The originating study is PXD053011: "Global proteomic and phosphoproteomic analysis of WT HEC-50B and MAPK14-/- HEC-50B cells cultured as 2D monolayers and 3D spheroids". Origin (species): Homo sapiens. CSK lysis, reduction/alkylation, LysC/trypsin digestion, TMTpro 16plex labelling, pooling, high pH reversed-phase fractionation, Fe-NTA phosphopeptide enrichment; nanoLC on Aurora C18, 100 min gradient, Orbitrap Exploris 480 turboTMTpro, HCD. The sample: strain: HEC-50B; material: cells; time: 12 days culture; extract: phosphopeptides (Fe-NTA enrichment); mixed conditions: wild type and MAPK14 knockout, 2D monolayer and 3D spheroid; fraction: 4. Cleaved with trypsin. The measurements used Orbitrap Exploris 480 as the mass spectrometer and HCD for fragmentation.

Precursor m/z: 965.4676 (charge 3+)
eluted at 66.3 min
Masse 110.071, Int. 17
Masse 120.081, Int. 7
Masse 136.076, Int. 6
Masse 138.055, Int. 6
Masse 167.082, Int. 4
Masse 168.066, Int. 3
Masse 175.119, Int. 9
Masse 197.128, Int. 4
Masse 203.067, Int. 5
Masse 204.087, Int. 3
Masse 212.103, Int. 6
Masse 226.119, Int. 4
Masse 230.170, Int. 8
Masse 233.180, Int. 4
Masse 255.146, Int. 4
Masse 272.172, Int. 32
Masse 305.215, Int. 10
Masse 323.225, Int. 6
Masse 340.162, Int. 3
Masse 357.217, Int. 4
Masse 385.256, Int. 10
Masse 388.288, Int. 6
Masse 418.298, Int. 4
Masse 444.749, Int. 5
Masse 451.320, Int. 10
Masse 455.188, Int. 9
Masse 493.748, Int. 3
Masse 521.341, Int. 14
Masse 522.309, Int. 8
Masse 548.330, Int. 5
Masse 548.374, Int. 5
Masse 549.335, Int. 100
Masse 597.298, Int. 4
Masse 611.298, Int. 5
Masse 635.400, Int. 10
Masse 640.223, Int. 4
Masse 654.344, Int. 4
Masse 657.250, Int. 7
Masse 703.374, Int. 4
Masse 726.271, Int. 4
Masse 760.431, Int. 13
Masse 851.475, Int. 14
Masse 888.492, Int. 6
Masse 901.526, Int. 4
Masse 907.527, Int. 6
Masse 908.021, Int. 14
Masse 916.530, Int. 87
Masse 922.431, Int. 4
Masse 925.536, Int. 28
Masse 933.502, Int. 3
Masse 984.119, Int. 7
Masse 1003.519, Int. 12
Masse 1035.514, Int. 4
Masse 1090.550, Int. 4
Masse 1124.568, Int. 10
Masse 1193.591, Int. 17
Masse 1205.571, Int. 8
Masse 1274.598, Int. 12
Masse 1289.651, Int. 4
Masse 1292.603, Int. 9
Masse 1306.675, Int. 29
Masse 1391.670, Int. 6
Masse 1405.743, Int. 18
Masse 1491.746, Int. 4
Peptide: (+304.21)-PFPNQDSDSVVLS(+79.97)GTDSELHIPR, 0.95
PTMs: a TMTpro tag on the N-terminus and phosphorylation on S13
Molecular formula: C116[13C]7H194N31[15N]2O45P
Theoretical neutral mass: 2893.3820 Da
Bonds covered: 15 of 22
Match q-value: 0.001
From protein: TRAF family member-associated NF-kappa-B activator (TANK, Q92844)
Organism: Homo sapiens
Residues the ladder does not order: P1-F2, P3-N4, V11-S13, G14-D16, S17-E18
Peak assignments: imm H 110.071; imm F 120.081; y1 175.119; DS internal 203.067; PN internal 212.103; y2-NH3 255.146; y2 272.172; cleaved tag 305.215; PNQ internal 340.162; y3 385.256; PNQD internal 455.188; a2 521.341; y4 522.309; b2 549.335; y11-H3PO4++ 597.298; y5 635.400; PNQDSD internal 657.250; y13-H3PO4++ 703.374; b4 760.431; y7 851.475; b5 888.492; b6 1003.519; b7 1090.550; y10 1124.568; y11-H3PO4 1193.591; b8 1205.571; b9-H2O 1274.598; b9 1292.603; y12-H3PO4 1306.675; b10 1391.670; y13-H3PO4 1405.743